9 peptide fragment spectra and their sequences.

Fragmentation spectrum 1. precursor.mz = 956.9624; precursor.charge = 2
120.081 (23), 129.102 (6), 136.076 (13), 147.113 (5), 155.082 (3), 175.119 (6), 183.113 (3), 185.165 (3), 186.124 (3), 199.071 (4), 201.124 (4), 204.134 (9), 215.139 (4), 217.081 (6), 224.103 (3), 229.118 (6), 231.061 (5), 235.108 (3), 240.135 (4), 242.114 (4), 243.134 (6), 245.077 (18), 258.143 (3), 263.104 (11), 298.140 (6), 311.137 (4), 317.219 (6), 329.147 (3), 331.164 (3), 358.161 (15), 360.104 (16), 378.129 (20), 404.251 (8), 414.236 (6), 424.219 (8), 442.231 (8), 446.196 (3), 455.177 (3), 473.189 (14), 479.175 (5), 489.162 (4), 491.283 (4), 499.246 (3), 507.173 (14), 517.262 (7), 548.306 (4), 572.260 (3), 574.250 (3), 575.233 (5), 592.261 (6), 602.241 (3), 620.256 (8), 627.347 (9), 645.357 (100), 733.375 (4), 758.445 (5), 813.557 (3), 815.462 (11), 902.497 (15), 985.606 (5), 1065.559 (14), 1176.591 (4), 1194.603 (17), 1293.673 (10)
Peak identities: y1 = 147.113, y2 = 204.134, y3 = 317.219, y4 = 404.251, y5 = 491.283, y6 = 548.306, y7 = 645.357, y8 = 758.445, y9 = 815.462, y10 = 902.497, y11 = 1065.559, y12 = 1194.603, y13 = 1293.673, b2 = 263.104, b3 = 378.129, b4 = 507.173, b5 = 620.256, y1-H2O = 129.102, y2-H2O = 186.124, y7-H2O = 627.347, y12-H2O = 1176.591, b4-H2O = 489.162, b5-H2O = 602.241, a2 = 235.108, a4 = 479.175, a5 = 592.261, internal PG = 155.082, internal SL-H2O = 183.113, internal SL = 201.124, internal EL-CO = 215.139, internal DE-CO = 217.081, internal PGS-H2O = 224.103, internal VE = 229.118, internal DD = 231.061, internal SGL-H2O = 240.135, internal PGS = 242.114, internal EL = 243.134, internal DE = 245.077, internal SGL = 258.143, internal PGSS = 329.147, internal DEL = 358.161, internal DDE = 360.104, internal PGSSL = 442.231, internal DDEL = 473.189, imm F = 120.081, imm Y = 136.076
Best candidate: FDDELVEYSGLPGSSLGK (99%)
Error: +0.0 ppm
Residues the ladder does not order: F1-D2

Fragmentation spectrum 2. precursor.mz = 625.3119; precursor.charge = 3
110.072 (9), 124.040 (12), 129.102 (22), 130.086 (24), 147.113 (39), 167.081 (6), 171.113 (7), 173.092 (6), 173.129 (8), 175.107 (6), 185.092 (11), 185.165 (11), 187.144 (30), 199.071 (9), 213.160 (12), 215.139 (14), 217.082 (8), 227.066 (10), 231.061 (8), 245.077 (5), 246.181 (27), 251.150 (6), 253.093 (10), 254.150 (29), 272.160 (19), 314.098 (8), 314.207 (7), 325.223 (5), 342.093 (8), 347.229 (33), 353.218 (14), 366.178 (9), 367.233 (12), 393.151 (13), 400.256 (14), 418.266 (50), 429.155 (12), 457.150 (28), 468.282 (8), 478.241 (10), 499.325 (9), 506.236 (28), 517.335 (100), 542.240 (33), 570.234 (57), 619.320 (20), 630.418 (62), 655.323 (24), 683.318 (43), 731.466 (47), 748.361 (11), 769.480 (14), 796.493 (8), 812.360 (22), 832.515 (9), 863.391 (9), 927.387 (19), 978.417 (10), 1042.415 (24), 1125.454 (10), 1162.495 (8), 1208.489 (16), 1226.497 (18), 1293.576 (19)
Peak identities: y1 = 147.113, y2 = 246.181, y3 = 347.229, y4 = 418.266, y5 = 517.335, y6 = 630.418, y7 = 731.466, y8 = 832.515, b4 = 457.150, b5 = 570.234, b6 = 683.318, b7 = 812.360, b8 = 927.387, b9 = 1042.415, y1-H2O = 129.102, y1-NH3 = 130.086, y4-H2O = 400.256, y5-H2O = 499.325, b4-CH4SO = 393.151, b5-CH4SO = 506.236, b6-CH4SO = 619.320, b7-CH4SO = 748.361, b8-CH4SO = 863.391, b9-CH4SO = 978.417, b10-H2O = 1125.454, b11-H2O = 1226.497, a4 = 429.155, a5 = 542.240, a6 = 655.323, internal VA = 171.113, internal AT = 173.092, internal IV-CO = 185.165, internal TI-CO = 187.144, internal DT-H2O = 199.071, internal IV = 213.160, internal TI = 215.139, internal DT = 217.082, internal ED-H2O = 227.066, internal DD = 231.061, internal ED = 245.077, internal HI = 251.150, internal DH = 253.093, internal VAT-H2O = 254.150, internal VAT = 272.160, internal TIV = 314.207, internal DHI = 366.178, imm H = 110.072
Best candidate: GM(ox)DHIIEDDTTIVATVK (99%)
Error: -0.0 ppm
Residues the ladder does not order: G1-H4

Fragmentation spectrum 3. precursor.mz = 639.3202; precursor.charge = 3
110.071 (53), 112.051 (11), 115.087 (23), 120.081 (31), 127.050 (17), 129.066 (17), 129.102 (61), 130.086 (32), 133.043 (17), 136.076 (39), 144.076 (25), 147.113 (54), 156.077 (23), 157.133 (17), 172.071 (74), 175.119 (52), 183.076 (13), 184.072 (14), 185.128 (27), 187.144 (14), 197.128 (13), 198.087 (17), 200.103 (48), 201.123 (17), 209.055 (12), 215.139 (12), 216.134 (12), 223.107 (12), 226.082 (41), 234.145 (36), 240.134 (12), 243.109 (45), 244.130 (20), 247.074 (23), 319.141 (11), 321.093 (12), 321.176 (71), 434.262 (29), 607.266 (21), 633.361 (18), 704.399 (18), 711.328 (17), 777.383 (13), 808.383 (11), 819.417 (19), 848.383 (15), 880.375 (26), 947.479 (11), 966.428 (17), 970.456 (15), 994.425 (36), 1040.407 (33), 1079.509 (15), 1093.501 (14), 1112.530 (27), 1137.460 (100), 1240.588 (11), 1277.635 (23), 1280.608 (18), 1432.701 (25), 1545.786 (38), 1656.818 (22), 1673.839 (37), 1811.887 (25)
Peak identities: y1 = 147.113, y2 = 234.145, y3 = 321.176, y4 = 434.262, y6 = 633.361, y7 = 704.399, y8 = 819.417, y10 = 947.479, y14 = 1432.701, y15 = 1545.786, y16 = 1673.839, b2 = 172.071, b3 = 243.109, y1-H2O = 129.102, y1-NH3 = 130.086, y2-H2O = 216.134, y16-NH3 = 1656.818, b3-NH3 = 226.082, a2 = 144.076
Best candidate: NGAQIDRVDGADAAQISSK (99%)
Error: -0.4 ppm
Residues the ladder does not order: N1-G2, D6-D9, G10-A11, A14-Q15

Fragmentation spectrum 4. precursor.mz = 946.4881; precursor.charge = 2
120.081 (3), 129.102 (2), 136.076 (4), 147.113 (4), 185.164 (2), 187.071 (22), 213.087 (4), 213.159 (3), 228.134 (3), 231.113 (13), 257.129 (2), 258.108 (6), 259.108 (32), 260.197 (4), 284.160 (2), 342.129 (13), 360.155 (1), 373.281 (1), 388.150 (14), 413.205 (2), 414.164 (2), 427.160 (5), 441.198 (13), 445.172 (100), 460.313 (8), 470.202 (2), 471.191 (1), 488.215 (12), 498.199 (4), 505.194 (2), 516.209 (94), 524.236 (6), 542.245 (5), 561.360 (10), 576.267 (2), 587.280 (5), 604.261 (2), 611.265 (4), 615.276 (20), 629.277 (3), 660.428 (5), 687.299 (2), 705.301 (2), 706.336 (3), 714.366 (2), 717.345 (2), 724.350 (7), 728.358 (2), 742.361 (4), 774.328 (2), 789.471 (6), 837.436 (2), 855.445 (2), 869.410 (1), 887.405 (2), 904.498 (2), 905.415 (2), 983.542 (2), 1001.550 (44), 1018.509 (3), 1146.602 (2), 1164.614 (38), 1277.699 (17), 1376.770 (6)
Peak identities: y1 = 147.113, y2 = 260.197, y3 = 373.281, y4 = 460.313, y5 = 561.360, y6 = 660.428, y7 = 789.471, y8 = 904.498, y9 = 1001.550, y10 = 1164.614, y11 = 1277.699, y12 = 1376.770, b2 = 259.108, b3 = 388.150, b4 = 445.172, b5 = 516.209, b6 = 615.276, b7 = 728.358, y1-H2O = 129.102, y9-H2O = 983.542, y10-H2O = 1146.602, b4-H2O = 427.160, b5-H2O = 498.199, a2 = 231.113, a3 = 360.155, a5 = 488.215, a6 = 587.280, internal VI-CO = 185.164, internal EG = 187.071, internal PD = 213.087, internal VI = 213.159, internal GAV = 228.134, internal EGA = 258.108, internal PDE = 342.129, internal PDEV = 441.198, internal YPDE = 505.194, internal PDEVT = 542.245, internal PDEVTS = 629.277, imm F = 120.081, imm Y = 136.076
Best candidate: (pyro)-QFEGAVIYPDEVTSLLK (99%)
Error: +0.1 ppm
Residues the ladder does not order: Q1-F2

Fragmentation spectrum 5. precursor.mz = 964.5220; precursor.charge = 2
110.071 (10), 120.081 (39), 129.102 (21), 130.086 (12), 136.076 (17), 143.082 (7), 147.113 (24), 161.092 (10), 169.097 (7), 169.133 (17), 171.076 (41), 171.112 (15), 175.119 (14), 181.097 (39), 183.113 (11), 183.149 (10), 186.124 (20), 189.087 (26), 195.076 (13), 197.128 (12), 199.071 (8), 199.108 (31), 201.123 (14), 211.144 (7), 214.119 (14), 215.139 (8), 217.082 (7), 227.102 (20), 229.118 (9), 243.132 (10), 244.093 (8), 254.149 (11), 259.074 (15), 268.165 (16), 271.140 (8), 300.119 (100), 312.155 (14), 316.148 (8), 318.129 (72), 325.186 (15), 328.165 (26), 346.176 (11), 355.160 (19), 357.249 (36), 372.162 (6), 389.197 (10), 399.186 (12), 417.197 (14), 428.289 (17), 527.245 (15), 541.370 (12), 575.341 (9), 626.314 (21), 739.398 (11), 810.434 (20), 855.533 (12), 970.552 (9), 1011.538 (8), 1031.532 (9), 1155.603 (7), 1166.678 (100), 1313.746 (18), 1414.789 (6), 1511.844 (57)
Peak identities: y1 = 147.113, y3 = 357.249, y4 = 428.289, y5 = 541.370, y8 = 855.533, y9 = 970.552, y11 = 1166.678, y12 = 1313.746, y13 = 1414.789, y14 = 1511.844, b2 = 189.087, b3 = 318.129, b4 = 417.197, y1-H2O = 129.102, y1-NH3 = 130.086, b2-H2O = 171.076, b3-H2O = 300.119, b4-H2O = 399.186, a2 = 161.092, internal AP = 169.097, internal VP-CO = 169.133, internal PT-CO = 171.112, internal PT-H2O = 181.097, internal PI-CO = 183.149, internal VP = 197.128, internal SE-H2O = 199.071, internal PT = 199.108, internal EV-CO = 201.123, internal PI = 211.144, internal SE = 217.082, internal EV = 229.118, internal PVD = 312.155, internal SEV = 316.148, internal PTF-H2O = 328.165, internal PTF = 346.176, internal PVDSQ = 527.245, internal PVDSQV = 626.314, imm F = 120.081
Best candidate: TSEVPTFPVDSQVLAPIK (99%)
Error: -0.4 ppm
Residues the ladder does not order: T1-S2, P8-V9, S11-V13, P16-I17

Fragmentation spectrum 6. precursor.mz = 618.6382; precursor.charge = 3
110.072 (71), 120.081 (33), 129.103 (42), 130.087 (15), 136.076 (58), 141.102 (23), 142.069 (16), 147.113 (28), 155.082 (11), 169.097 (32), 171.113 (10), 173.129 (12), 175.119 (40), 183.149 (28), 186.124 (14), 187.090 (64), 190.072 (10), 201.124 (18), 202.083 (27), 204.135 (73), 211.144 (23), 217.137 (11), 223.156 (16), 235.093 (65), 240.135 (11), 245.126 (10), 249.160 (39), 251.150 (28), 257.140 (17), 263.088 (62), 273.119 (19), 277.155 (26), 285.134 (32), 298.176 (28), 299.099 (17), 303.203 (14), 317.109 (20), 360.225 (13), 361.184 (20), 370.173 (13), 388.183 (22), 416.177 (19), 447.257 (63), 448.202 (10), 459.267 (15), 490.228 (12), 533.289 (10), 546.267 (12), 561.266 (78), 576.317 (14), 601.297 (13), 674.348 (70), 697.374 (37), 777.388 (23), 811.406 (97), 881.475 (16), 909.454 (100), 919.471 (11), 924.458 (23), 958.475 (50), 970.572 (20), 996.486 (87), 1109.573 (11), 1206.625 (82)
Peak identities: y1 = 175.119, y4 = 459.267, y6 = 697.374, y8 = 909.454, y9 = 996.486, y10 = 1109.573, y11 = 1206.625, b2 = 263.088, y9-NH3++ = 490.228, a2 = 235.093, internal SGG = 202.083, internal SGGA = 273.119, internal PLS = 298.176, imm H = 110.072
Best candidate: MMISGGAPLSPDTHGQVR (90%)
Error: +0.2 ppm
Residues the ladder does not order: I3-A7, P11-D12, T13-H14, G15-V17

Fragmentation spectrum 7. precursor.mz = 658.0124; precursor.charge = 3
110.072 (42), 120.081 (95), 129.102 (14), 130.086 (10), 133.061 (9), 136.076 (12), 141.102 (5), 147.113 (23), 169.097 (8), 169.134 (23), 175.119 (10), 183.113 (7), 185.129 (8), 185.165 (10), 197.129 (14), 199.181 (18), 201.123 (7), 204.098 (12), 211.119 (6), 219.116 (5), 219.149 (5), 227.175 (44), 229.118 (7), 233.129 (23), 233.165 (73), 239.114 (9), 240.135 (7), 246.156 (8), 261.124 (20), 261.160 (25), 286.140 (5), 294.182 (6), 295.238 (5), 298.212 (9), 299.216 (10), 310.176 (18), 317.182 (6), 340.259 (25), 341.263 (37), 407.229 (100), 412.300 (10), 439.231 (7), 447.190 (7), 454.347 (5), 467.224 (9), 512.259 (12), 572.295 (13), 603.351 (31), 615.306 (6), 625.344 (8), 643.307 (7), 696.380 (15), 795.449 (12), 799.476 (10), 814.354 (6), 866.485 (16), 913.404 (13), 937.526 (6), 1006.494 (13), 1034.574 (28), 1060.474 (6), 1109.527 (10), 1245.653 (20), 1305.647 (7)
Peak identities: y1 = 147.113, y2 = 310.176, y3 = 407.229, y5 = 603.351, y7 = 799.476, y11 = 1245.653, b2 = 261.160, y1-H2O = 129.102, y1-NH3 = 130.086, a2 = 233.165, internal AP-CO = 141.102, internal AP = 169.097, internal PV-CO = 169.134, internal PV = 197.129, internal VE-CO = 201.123, internal TH-CO = 211.119, internal VE = 229.118, internal PY-CO = 233.129, internal TH = 239.114, internal PY = 261.124, internal PVP = 294.182, internal PDYA = 447.190, internal VETH = 467.224, internal PDYAPV = 643.307, imm H = 110.072, imm F = 120.081, imm Y = 136.076
Best candidate: LFVETHPDYAPVPVPYK (90%)
Error: +0.6 ppm
Residues the ladder does not order: L1-F2, V3-H6, P7-A10, P11-V12, P13-V14

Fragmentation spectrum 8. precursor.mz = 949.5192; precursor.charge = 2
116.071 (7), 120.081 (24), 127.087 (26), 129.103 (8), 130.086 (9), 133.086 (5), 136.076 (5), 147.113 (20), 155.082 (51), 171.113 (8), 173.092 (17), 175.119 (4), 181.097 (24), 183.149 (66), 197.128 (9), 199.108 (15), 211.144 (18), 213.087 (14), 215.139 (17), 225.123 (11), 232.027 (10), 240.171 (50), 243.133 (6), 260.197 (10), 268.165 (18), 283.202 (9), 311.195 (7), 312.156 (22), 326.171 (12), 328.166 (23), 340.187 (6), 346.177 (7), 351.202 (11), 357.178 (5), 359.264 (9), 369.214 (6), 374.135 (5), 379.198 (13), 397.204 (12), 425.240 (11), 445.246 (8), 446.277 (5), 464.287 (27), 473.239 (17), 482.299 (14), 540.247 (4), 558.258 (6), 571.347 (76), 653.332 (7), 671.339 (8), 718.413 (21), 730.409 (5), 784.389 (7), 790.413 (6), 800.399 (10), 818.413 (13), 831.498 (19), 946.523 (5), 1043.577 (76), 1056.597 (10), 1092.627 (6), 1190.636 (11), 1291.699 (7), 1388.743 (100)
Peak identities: y1 = 147.113, y2 = 260.197, y3 = 359.264, y5 = 571.347, y6 = 718.413, y7 = 831.498, y8 = 946.523, y9 = 1043.577, y10 = 1190.636, y11 = 1291.699, y12 = 1388.743, b2 = 243.133, b4 = 397.204, y1-H2O = 129.103, y1-NH3 = 130.086, b2-H2O = 225.123, b4-H2O = 379.198, a2 = 215.139, a4 = 369.214, internal GP-CO = 127.087, internal GP = 155.082, internal IG = 171.113, internal PT-H2O = 181.097, internal PI-CO = 183.149, internal PT = 199.108, internal PI = 211.144, internal PD = 213.087, internal IGP = 268.165, internal PDV = 312.156, internal PDL = 326.171, internal PTF-H2O = 328.166, internal PTF = 346.177, internal PDVI = 425.240, internal FPDL = 473.239, internal PTFPD = 558.258, internal PTFPDL = 671.339, imm F = 120.081
Best candidate: EIGPIPTFPDLFPDVIK (99%)
Error: +0.1 ppm
Residues the ladder does not order: E1-I2, G3-P4, P13-D14

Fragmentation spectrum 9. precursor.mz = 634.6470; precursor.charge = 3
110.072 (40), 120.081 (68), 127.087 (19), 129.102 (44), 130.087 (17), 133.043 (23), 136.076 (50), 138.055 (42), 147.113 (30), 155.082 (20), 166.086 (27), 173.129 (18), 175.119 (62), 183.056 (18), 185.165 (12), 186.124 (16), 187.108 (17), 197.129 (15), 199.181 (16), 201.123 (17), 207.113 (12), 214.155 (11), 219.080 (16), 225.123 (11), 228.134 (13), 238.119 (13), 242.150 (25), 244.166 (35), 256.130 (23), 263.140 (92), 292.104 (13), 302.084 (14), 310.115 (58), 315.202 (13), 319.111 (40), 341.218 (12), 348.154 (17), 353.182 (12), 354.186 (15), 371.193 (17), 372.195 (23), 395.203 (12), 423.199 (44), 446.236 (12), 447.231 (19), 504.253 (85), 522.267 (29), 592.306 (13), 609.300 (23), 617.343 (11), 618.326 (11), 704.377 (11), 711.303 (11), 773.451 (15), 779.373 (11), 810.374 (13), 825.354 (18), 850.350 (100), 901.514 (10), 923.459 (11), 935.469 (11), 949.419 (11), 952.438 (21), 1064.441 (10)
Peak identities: y1 = 147.113, y2 = 244.166, y3 = 315.202, b7 = 825.354, y1-H2O = 129.102, y1-NH3 = 130.087, a2 = 199.181, imm H = 110.072, imm C(cam) = 133.043, imm Y = 136.076
Best candidate: IIGHEDC(cam)LC(cam)LNVYAPK (90%)
Error: +0.9 ppm
Residues the ladder does not order: I1-C7, L8-Y13

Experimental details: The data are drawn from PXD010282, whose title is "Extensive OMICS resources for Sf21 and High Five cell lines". Species listed for the study: Spodoptera frugiperda and Trichoplusia ni. Cleavage enzyme: trypsin. Charge deconvolution was applied to those fragments whose charge was readable.